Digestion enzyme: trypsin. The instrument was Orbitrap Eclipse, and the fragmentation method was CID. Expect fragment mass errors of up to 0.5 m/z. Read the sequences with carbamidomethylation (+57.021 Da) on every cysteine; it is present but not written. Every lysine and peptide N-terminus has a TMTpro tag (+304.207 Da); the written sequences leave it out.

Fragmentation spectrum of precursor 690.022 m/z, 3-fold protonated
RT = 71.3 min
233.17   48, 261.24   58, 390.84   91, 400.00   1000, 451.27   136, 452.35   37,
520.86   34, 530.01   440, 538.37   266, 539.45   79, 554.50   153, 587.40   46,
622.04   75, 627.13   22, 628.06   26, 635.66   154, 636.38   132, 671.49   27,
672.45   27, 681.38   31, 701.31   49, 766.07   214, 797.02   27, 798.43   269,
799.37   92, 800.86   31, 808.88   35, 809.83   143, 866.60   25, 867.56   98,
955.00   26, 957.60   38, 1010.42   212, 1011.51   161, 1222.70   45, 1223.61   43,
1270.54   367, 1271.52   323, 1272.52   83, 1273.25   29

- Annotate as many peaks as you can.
  451.27  y1
538.37  y2
701.31  y3
798.43  y4
400.00  y4++
530.01  y6++
587.40  y7++
1010.42  b6
554.50  b7++
1270.54  b8
635.66  b8++
809.83  b11++
520.86  y6-H2O++
808.88  y11-H2O++
766.07  b10++ or y10-NH3++
452.35  y1 isotope
539.45  y2 isotope
799.37  y4 isotope
1011.51  b6 isotope
1271.52  b8 isotope

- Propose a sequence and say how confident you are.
  ESTWSDPYPYSK
Confidence: 99%

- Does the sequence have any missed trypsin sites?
  Zero.

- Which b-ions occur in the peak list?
  b6, b7, b8 and b11.

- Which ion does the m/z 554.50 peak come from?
  The peak at m/z 554.50 comes from b7++, that is, the first 7 residues (ESTWSDP), charge 2+.